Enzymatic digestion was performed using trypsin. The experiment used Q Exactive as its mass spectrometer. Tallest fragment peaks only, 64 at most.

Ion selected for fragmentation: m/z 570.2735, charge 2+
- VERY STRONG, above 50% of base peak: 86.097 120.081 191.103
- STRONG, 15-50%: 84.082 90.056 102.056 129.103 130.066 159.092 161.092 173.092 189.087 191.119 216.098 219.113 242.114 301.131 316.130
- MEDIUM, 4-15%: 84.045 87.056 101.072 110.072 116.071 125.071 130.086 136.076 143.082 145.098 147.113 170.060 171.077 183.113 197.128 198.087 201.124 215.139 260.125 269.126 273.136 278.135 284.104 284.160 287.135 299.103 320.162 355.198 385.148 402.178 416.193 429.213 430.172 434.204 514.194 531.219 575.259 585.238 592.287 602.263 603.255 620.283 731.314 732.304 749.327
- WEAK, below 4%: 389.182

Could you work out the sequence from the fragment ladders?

A neutral mass of 1138.532 Da follows from the precursor at m/z 570.2735 with charge 2+.

Starting from water plus a proton (19.018), the y series reads from the C-terminus:
y1 90.056: +71.038 = A
y2 191.103: +101.047 = T
y3 278.135: +87.032 = S
From the end of the y ladder to the whole peptide (MH+): 861.40 = a gap (residues unknown)

b series, N-terminal end first, starting from the mass of a proton (1.007):
b2 219.113: +218.106 = possibly A + F (order not shown)
b3 320.162: +101.049 = T
b4 434.204: +114.042 = N
b5 620.283: +186.079 = W
b6 749.327: +129.044 = E

Joining the ladders at b 749.327 and y 278.135: 113.09 = L/I

Partial sequence: [218.106 Da]TNWELSTA. L is written for L/I.

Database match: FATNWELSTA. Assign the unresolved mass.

Gap 218.106 -> FA (218.106)
The peptide's calculated mass is 1138.529 Da.

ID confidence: 99%
Ions assigned: Imm-F at 120.081 | Imm-L/I at 86.097 | y2 at 191.103 | ST internal at 189.087 | a2 at 191.119 | y2-H2O at 173.092 | b2 at 219.113 | y1 at 90.056 | ST-CO internal at 161.092 | WE internal at 316.130 | TN internal at 216.098 | Imm-W at 159.092 | Imm-E at 102.056 | NW internal at 301.131 | y3-H2O at 260.125 | NWE internal at 430.172 | Imm-E-H2O at 84.045 | ST-H2O internal at 171.077 | y3 at 278.135 | b6-NH3 at 732.304 | LS-H2O internal at 183.113 | TNW internal at 402.178 | b3 at 320.162 | NW-CO internal at 273.136 | b5 at 620.283 | WEL internal at 429.213 | TNWE internal at 531.219 | b5-NH3 at 603.255 | Imm-N at 87.056 | b4 at 434.204 | LS internal at 201.124 | b6-H2O at 731.314 | TN-H2O internal at 198.087 | ATN internal at 287.135 | ATN-H2O internal at 269.126 | b4-H2O at 416.193 | a5 at 592.287 | b6 at 749.327